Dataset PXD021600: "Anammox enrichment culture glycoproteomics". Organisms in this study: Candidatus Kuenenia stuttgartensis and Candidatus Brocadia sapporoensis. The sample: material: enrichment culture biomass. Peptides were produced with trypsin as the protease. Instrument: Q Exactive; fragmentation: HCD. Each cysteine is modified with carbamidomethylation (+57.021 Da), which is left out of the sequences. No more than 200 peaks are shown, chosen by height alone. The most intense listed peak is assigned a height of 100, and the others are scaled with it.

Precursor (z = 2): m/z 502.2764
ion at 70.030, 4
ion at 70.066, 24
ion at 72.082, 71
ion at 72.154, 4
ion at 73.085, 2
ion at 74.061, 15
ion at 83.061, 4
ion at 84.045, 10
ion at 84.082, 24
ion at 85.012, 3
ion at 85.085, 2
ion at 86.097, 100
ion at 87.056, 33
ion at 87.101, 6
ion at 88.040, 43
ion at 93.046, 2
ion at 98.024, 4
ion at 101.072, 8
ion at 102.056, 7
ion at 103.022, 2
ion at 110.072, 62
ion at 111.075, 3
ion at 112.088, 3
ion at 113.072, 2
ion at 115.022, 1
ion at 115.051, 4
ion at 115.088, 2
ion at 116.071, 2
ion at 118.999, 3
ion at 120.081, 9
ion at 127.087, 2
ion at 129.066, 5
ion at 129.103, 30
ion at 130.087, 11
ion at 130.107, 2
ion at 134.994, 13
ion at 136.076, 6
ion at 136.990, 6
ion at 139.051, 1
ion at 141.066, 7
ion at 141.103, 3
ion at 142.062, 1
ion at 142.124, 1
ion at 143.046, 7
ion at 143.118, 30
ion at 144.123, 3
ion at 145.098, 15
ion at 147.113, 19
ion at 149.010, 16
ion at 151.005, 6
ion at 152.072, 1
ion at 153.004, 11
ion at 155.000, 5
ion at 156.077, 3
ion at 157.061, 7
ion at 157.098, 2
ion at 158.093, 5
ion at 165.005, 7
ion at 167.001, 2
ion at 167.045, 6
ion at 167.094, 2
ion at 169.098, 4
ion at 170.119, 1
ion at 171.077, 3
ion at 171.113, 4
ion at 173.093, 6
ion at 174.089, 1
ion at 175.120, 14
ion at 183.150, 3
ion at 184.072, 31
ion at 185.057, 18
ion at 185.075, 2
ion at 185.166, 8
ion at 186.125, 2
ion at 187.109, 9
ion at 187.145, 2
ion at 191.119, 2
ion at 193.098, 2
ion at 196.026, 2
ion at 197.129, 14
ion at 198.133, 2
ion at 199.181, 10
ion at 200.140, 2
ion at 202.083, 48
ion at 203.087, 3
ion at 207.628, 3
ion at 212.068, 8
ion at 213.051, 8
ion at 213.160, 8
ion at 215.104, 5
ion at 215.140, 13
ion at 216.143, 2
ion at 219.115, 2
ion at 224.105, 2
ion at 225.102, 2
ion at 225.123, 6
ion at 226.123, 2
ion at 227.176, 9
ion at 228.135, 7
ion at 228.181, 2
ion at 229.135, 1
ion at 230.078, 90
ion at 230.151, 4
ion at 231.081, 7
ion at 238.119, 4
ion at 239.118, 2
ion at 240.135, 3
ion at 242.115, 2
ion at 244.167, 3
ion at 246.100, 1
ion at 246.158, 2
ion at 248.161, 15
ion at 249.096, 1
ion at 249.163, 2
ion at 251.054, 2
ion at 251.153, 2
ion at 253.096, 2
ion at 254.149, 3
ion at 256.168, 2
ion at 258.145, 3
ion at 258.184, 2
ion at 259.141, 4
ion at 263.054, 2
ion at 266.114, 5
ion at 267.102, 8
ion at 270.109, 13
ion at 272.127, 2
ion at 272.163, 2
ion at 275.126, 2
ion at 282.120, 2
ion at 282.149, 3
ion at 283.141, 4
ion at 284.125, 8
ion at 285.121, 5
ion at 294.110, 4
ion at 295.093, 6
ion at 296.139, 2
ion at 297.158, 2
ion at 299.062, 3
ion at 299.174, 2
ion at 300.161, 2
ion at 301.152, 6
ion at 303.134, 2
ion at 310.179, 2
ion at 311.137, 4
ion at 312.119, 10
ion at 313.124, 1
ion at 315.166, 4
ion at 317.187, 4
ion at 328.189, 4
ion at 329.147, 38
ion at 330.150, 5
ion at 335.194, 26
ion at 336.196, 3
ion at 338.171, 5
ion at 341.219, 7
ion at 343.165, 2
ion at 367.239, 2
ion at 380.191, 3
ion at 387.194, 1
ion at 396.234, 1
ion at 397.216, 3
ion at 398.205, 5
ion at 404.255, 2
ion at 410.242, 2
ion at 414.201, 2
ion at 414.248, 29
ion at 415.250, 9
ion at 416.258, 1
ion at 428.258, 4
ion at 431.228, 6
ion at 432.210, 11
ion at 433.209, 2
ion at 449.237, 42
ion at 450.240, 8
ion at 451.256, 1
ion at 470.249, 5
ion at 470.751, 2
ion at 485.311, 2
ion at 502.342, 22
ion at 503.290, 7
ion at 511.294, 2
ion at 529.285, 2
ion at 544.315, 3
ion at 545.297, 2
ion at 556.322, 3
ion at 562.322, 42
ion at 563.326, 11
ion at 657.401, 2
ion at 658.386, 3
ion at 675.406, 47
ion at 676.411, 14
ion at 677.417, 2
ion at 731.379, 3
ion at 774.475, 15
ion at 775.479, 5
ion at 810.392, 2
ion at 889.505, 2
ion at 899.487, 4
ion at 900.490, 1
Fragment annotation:
immonium L/I: 86.097
b2: 230.078
immonium V: 72.082
a2: 202.083
y6: 675.406
immonium D: 88.040
y4: 449.237
y5: 562.322
b3: 329.147
a1: 87.056
y1-H2O: 129.103
y3: 335.194
immonium K-NH3: 84.082
y1: 147.113
y2: 248.161
immonium T: 74.061
y7: 774.475
y6 isotope: 676.411
y5 isotope: 563.326
y1-NH3: 130.087
y4-NH3: 432.210
b3-NH3: 312.119
internal LI-CO: 199.181
internal DV-CO: 187.109
internal LI: 227.176
internal VL: 213.160
b2-NH3: 213.051
b2-H2O: 212.068
y4 isotope: 450.240
internal VL-CO: 185.166
internal IN: 228.135
internal LIN: 341.219
b2 isotope: 231.081
y4++: 225.123
a3: 301.152
immonium L/I isotope: 87.101
y4-H2O: 431.228
b3 isotope: 330.150
internal DV: 215.104
y7 isotope: 775.479
internal NST-H2O: 285.121
y2-H2O: 230.151
y3-H2O: 317.187
b3-H2O: 311.137
internal INS: 315.166
internal DVL: 328.189
y6-NH3: 658.386
a2 isotope: 203.087
y3 isotope: 336.196
y5-H2O: 544.315
y5-NH3: 545.297
internal INS-H2O: 297.158
y8: 889.505
y4-NH3 isotope: 433.209
internal IN-CO: 200.140
y2 isotope: 249.163
immonium V isotope: 73.085
y6-H2O: 657.401
y1-H2O isotope: 130.107
immonium K-NH3 isotope: 85.085
y6 2nd isotope: 677.417
internal NST: 303.134
internal LI isotope: 228.181
b3-NH3 isotope: 313.124
Likeliest peptide: NDVLINSTK, 99%
PTMs: none; Chemical formula: C42H74N12O16; Calculated mass: 1002.5346 Da; Precursor mass error: +3.7 ppm; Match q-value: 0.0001; Observed mass: 1002.538 Da; Stretches of unproven order: none